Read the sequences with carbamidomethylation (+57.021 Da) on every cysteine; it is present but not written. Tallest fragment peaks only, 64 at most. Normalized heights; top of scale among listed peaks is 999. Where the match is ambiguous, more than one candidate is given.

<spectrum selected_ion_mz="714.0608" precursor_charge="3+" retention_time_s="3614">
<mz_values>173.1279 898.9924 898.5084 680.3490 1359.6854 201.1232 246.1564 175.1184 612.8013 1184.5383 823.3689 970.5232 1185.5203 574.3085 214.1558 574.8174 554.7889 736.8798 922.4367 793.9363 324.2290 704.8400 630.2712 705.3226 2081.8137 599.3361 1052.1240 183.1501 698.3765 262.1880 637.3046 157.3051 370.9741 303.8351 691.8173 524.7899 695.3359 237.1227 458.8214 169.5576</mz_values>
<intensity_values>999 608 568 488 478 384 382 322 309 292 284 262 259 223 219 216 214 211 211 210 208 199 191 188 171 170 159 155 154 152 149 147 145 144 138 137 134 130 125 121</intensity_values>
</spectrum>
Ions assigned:
* 173.1279 = a2
* 898.5084 = y15 2+
* 680.3490 = y11 2+
* 1359.6854 = y11
* 201.1232 = b2
* 175.1184 = y1
* 970.5232 = y17 2+
* 574.3085 = y9 2+
* 736.8798 = y12 2+
* 324.2290 = int(PLL)
Candidates:
1. TVGSPLLLPDHHTCVIKPR 0.90
Modifications: only the fixed ones; Calculated mass: 2139.1623 Da; Error: -0.8 ppm; Matched intensity: 40%; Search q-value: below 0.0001; Protein: NAD kinase (ppnK, A0ABM5LUX6); Residues: 194-212; Order not shown by the fragments: T1-V2, G3-S4, P5-L7, P9-D10, H11-P18

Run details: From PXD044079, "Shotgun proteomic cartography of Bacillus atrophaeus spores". The analysed material came from Bacillus atrophaeus ATCC 9372. Digest: trypsin. Measurements were performed with Q Exactive HF as the instrument.